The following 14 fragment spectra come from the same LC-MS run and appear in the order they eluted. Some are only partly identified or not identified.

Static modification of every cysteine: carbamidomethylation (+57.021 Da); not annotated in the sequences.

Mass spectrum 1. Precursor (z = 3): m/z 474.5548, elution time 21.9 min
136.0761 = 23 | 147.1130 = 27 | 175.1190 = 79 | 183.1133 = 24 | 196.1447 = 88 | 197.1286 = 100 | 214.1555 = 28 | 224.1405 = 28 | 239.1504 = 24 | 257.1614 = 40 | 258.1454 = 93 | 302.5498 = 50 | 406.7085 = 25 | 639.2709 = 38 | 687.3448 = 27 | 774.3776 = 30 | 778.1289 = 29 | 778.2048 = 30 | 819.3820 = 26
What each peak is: -
Suggested sequence: unidentified

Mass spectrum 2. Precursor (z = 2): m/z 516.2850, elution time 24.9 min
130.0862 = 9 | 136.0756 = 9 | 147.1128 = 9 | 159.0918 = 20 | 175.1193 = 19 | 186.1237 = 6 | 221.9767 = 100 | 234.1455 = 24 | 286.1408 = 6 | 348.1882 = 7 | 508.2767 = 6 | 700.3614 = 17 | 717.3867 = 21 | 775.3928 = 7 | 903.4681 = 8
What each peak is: y2 at 234.1455 | y6 at 717.3867 | imm. W at 159.0918 | y6-NH3 at 700.3614 | y1-NH3 at 130.0862 | y1 at 147.1128 | y7 at 903.4681 | y3 at 348.1882
Suggested sequence: KWQQLNSK
P(correct): 95%
Runners-up: -

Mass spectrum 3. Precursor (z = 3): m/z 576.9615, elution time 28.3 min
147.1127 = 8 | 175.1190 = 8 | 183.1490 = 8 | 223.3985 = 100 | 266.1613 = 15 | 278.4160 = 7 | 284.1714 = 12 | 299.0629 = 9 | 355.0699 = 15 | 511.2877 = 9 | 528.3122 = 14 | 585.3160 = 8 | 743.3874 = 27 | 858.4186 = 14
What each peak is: y7 at 743.3874 | y2-H2O at 266.1613 | b5 at 528.3122 | y8 at 858.4186 | y2 at 284.1714 | b5-NH3 at 511.2877 | y5 at 585.3160 | y1 at 147.1127
Suggested sequence: KTAQVQSQDSAGMLHK
P(correct): 90%
Runners-up: -

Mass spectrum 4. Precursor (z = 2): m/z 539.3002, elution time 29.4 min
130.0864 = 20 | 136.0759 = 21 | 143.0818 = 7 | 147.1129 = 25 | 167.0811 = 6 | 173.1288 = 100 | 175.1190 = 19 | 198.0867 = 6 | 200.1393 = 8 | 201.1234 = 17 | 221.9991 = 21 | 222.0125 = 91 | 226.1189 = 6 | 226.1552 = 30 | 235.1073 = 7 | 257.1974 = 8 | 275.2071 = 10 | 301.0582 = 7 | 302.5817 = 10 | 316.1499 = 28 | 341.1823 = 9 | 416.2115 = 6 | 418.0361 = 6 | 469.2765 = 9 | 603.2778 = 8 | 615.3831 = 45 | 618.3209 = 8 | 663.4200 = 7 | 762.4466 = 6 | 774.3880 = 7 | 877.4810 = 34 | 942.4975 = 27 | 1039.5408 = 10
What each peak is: a2 at 173.1288 | y5 at 615.3831 | y7 at 877.4810 | internal PK at 226.1552 | b3 at 316.1499 | y1 at 147.1129 | y1-NH3 at 130.0864 | b2 at 201.1234 | y2 at 275.2071 | internal PKDK at 469.2765 | internal PKD at 341.1823 | y2-H2O at 257.1974 | y6 at 762.4466
Suggested sequence: SIDFPKDKK
P(correct): 90%
Runners-up: -

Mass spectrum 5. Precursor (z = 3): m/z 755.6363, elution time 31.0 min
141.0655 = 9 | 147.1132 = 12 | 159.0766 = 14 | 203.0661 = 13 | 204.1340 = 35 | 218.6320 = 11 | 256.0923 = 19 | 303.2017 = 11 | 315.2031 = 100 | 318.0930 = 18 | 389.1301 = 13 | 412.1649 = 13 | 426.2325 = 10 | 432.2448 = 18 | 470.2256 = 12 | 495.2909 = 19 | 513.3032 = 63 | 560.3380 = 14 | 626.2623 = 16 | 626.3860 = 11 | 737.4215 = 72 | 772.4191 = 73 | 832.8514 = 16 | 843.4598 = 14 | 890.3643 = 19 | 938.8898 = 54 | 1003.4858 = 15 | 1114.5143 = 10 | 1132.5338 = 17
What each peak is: -
Suggested sequence: unassigned

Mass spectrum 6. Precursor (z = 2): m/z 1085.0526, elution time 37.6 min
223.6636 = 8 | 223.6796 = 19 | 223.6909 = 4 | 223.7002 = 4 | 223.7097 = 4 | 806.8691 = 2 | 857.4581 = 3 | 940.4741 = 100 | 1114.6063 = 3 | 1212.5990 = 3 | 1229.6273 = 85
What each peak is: -
Suggested sequence: unidentified

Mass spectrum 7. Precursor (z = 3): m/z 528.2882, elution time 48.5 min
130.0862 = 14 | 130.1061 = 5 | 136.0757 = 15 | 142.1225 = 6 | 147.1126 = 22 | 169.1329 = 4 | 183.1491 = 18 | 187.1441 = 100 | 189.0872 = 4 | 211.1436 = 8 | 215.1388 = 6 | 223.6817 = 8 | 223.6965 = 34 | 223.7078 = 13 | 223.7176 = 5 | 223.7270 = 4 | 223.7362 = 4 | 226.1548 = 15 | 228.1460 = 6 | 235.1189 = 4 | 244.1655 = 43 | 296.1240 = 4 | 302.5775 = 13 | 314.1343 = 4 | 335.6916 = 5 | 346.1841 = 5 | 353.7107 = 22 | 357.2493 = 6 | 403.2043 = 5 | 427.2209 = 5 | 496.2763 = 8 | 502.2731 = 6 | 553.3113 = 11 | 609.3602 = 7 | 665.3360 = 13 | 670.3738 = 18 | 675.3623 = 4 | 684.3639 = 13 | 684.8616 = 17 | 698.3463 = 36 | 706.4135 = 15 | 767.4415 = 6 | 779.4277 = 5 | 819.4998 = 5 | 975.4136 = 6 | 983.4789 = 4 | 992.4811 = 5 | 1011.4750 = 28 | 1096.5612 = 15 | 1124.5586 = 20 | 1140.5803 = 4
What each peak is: -
Suggested sequence: not identified

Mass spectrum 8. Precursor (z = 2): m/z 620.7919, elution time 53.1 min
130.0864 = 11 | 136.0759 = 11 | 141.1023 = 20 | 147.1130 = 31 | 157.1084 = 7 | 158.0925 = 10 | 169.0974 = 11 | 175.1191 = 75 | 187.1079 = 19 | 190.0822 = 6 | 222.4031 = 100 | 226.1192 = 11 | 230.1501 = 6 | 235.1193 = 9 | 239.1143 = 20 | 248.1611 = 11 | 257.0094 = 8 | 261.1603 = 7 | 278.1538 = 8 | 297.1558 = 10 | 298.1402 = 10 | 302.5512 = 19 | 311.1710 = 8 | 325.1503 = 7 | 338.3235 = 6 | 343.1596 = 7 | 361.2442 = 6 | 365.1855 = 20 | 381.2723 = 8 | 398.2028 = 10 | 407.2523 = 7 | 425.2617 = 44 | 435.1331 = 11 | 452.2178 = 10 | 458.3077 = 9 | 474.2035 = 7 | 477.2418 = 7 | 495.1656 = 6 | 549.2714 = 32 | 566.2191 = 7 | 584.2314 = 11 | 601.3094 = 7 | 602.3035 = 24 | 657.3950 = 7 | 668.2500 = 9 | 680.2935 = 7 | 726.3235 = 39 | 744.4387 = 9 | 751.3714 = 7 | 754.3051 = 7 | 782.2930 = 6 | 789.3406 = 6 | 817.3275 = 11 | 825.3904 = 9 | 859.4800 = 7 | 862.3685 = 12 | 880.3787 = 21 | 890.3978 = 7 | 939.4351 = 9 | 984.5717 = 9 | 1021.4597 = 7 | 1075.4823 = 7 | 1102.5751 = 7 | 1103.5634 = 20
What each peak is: -
Suggested sequence: unidentified

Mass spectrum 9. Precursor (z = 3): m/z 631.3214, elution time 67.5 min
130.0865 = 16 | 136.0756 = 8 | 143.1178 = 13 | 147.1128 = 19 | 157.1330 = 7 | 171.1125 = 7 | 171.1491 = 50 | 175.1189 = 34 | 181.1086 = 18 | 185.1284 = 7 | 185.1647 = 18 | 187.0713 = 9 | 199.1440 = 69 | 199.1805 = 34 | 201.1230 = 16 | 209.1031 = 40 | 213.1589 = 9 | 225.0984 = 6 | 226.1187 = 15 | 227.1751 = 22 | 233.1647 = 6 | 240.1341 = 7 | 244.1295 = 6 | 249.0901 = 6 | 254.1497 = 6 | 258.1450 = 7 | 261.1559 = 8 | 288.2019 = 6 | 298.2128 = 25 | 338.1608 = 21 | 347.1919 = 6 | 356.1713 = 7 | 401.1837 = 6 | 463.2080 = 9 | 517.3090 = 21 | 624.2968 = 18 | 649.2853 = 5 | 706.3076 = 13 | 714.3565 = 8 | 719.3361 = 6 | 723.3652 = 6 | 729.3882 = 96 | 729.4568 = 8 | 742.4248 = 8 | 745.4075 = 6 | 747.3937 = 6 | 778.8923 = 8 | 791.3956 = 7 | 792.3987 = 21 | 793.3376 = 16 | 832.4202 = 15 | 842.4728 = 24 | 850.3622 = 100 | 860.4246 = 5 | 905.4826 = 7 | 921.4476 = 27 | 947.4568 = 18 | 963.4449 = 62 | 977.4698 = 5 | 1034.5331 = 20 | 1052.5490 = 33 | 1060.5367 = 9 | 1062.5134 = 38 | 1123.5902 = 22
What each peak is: y1 at 147.1128 | y8 at 947.4568 | y5 at 624.2968 | y1-NH3 at 130.0865 | b7 at 832.4202 | y9 at 1060.5367 | y2 at 261.1559 | b2 at 258.1450 | b2-H2O at 240.1341 | y6 at 723.3652 | b6 at 719.3361 | y2-NH3 at 244.1295 | y7 at 860.4246
Suggested sequence: KEFGEQLISHVDTFNK
P(correct): 90%
Runners-up: -

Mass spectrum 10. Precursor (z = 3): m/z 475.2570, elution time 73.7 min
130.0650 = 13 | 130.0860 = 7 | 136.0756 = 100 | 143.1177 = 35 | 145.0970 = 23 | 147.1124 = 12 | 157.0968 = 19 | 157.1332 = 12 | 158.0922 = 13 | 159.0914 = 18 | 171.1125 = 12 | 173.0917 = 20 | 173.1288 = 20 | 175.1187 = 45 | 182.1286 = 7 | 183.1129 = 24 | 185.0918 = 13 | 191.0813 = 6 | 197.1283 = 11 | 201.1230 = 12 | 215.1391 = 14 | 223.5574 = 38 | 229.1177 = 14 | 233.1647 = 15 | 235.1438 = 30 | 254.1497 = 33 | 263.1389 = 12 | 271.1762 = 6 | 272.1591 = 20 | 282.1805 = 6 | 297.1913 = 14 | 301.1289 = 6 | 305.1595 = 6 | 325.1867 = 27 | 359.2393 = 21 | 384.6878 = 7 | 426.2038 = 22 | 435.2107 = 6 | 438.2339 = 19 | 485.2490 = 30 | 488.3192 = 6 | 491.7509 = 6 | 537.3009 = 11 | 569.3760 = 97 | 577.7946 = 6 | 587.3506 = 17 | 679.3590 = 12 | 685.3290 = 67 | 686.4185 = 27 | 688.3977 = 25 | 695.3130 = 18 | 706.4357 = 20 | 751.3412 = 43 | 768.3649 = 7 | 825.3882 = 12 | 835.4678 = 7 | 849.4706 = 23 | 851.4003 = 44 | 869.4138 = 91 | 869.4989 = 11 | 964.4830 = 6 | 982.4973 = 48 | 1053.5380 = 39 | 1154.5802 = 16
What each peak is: -
Suggested sequence: unassigned

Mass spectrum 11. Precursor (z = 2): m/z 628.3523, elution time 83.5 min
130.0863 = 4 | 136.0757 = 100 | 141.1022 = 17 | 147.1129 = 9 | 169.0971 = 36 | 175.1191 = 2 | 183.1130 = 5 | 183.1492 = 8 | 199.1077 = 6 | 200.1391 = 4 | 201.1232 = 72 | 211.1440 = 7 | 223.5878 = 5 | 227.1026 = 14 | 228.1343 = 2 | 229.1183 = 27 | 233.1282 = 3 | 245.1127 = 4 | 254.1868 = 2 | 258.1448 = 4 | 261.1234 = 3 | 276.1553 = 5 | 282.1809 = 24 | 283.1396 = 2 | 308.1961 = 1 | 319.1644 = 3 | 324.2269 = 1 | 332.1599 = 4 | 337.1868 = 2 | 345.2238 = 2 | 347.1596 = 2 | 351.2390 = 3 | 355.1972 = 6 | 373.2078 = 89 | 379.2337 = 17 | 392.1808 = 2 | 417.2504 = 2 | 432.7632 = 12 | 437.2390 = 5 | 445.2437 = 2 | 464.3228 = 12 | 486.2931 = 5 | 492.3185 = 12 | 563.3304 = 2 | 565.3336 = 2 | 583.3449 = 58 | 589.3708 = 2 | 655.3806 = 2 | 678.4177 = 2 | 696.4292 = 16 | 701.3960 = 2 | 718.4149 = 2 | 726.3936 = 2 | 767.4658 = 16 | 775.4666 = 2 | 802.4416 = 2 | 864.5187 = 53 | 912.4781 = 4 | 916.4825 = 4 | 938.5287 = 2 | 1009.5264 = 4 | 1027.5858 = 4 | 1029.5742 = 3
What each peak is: -
Suggested sequence: not identified

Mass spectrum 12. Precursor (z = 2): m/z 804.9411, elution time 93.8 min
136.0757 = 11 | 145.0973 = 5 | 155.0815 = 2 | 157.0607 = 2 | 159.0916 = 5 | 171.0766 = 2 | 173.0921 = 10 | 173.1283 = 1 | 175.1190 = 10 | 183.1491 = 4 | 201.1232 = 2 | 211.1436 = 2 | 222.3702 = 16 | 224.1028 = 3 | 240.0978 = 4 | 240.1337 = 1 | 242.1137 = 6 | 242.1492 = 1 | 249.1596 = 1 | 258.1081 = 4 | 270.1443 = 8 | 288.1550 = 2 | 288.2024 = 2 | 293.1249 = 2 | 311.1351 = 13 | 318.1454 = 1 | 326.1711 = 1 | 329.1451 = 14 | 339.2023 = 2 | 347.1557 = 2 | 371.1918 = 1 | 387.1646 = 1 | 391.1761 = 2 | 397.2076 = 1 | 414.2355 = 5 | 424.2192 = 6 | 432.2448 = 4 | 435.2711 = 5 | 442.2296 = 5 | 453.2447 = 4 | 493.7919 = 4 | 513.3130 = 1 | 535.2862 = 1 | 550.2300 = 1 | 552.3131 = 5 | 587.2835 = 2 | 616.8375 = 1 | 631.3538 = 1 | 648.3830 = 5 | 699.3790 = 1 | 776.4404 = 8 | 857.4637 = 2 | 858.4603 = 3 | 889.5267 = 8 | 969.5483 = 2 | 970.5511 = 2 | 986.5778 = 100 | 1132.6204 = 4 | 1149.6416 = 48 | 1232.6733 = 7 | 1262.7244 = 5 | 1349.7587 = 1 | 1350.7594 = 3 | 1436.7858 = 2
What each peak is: -
Suggested sequence: no peptide assigned

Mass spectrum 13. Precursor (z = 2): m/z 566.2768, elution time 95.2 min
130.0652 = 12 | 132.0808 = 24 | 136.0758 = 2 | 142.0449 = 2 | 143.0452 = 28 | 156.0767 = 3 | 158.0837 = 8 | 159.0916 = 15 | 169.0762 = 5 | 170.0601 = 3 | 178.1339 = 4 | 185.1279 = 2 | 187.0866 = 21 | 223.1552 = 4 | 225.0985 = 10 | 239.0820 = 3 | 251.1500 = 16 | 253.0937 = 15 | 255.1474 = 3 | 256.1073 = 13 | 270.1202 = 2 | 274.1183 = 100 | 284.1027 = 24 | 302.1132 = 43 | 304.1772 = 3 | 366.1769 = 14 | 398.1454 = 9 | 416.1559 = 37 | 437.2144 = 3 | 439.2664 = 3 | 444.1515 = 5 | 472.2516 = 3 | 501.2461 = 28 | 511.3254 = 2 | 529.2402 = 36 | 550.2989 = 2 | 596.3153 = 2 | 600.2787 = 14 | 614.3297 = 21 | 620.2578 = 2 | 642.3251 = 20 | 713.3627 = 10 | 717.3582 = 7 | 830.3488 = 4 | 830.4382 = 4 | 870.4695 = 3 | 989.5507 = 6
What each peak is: a2 at 274.1183 | b2 at 302.1132 | internal YDH at 416.1559 | internal LYDH at 529.2402 | b2-H2O at 284.1027 | imm. W at 159.0916 | internal DHL at 366.1769 | y6 at 717.3582 | y7 at 830.4382 | b6 at 830.3488 | y4 at 439.2664 | internal DHLA at 437.2144 | imm. Y at 136.0758
Suggested sequence: DWLYDHLAV
P(correct): 65%
Runners-up: -

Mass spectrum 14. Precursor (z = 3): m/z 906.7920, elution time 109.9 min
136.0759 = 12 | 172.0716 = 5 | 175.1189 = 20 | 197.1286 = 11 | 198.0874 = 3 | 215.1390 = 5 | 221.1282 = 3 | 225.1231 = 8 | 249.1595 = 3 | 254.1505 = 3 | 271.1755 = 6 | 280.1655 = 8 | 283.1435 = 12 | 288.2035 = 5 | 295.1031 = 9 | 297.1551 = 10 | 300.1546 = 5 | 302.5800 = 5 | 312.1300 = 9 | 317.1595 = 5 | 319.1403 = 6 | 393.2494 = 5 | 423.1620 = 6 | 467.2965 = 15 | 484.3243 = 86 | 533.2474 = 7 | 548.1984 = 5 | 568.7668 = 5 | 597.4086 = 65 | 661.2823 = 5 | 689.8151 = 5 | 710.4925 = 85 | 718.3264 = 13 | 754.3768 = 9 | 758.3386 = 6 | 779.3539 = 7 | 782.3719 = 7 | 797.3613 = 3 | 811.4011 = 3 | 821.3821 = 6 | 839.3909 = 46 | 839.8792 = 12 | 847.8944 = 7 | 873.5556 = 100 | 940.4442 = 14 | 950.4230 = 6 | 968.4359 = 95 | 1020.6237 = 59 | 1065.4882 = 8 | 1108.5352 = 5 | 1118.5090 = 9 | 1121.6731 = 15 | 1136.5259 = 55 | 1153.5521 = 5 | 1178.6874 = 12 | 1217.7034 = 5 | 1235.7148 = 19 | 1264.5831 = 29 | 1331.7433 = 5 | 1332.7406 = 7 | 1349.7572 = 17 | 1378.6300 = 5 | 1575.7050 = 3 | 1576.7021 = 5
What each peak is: -
Suggested sequence: none found

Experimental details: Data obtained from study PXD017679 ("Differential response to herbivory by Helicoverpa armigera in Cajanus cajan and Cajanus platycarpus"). This one is from Cajanus cajan. Experimental condition: material: leaf. The proteins underwent trypsin digestion. Instrument of acquisition: Q Exactive HF.